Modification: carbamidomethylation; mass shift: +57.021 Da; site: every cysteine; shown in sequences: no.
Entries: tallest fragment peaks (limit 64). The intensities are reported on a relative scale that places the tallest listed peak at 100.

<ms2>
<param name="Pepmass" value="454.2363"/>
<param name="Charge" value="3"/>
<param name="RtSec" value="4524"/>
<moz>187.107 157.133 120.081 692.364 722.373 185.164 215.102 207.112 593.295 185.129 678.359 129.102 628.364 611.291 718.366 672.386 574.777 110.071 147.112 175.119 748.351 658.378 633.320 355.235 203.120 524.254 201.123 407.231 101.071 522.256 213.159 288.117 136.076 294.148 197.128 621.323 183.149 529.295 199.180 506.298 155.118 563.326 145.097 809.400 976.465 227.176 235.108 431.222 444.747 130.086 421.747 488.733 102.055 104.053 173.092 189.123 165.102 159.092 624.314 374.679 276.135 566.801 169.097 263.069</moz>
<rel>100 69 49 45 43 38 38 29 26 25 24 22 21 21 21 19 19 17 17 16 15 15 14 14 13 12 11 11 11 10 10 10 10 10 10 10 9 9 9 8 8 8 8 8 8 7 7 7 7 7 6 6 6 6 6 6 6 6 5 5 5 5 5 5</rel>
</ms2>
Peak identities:
| m/z | ion |
|---|---|
| 175.12 | y1 |
| 524.25 | y3 |
| 611.29 | y4 |
| 748.35 | y5 |
| 374.68 | y5++ |
| 431.22 | y6++ |
| 976.47 | y7 |
| 488.73 | y7++ |
| 574.78 | y9++ |
| 624.31 | y10++ |
| 213.16 | b2 |
| 185.16 | a2 |
| 110.07 | immonium H |
| 136.08 | immonium Y |
| 159.09 | immonium W |
Matches:
1. IVTADLHSYWR: high
Mods: none; Monoisotopic mass: 1359.6935 Da; Precursor mass error: -4.7 ppm; Cleavages seen: 8 of 10; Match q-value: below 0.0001; Observed mass: 1359.687 Da

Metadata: Proteins were cut into peptides with trypsin. Fragmentation: HCD; instrument: Orbitrap Exploris 480.